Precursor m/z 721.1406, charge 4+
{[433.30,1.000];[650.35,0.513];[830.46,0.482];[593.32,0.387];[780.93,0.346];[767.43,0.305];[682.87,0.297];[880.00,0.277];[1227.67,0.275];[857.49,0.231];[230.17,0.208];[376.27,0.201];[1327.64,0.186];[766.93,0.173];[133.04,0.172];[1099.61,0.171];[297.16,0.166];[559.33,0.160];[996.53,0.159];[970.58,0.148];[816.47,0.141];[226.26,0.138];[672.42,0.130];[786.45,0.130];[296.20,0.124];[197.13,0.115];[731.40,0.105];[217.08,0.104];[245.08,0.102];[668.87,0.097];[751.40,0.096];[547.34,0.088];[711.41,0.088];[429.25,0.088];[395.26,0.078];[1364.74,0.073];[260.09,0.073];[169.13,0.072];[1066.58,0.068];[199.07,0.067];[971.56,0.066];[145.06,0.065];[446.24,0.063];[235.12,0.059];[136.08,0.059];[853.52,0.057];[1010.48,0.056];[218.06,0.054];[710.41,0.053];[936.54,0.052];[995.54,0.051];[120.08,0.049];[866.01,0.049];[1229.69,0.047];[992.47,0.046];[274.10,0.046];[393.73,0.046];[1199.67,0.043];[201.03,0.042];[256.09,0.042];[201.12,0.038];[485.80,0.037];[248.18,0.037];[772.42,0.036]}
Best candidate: (tmt)-DTILNAIEQHPVVVISGDTGC(cam)GK(tmt)
Probability: 99%
Molecular formula: C119[13C]8H211N31[15N]2O40S
Error: -3.0 ppm
Intensity explained: 75%
Bond coverage: 19 of 22
Protein match: ATP-dependent RNA helicase DHX30 (DHX30, Q7L2E3)
Species: Homo sapiens
Observed mass: 2880.533 Da
Order not shown by the fragments: D1-T2, S16-D18
Identified fragments: y2 433.30 | y4 650.35 | b13++ 830.46 | y3 593.32 | b12++ 780.93 | b10++ 682.87 | b14++ 880.00 | b9 1227.67 | b6 857.49 | intact tag 230.17 | y1 376.27 | imm. C(cam) 133.04 | b8 1099.61 | y3++ 297.16 | b3 559.33 | b7 970.58 | b4 672.42 | b5 786.45 | int(PVV) 296.20 | int(PV) 197.13 | b11++ 731.40 | int(DT) 217.08 | y5 751.40 | int(PVVV) 395.26 | b10 1364.74 | int(SGD) 260.09 | int(PV-CO) 169.13 | int(DT-H2O) 199.07 | int(SG) 145.06 | b2 446.24 | int(HP) 235.12 | y8 1010.48 | int(GC(cam)) 218.06 | b15++ 936.54 | y8-H2O 992.47 | int(GDT) 274.10 | a9 1199.67 | int(GDT-H2O) 256.09 | int(IS) 201.12 | b12-NH3++ 772.42

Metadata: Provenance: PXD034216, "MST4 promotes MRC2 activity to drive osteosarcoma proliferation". Species: Homo sapiens. Conditions of this sample: strain: SaOS-2; material: osteosarcoma cells; tmt mix: MST4 overexpression and empty vector control, three replicates each. enzyme=trypsin. Mass spectrometer Orbitrap Fusion, fragmentation HCD.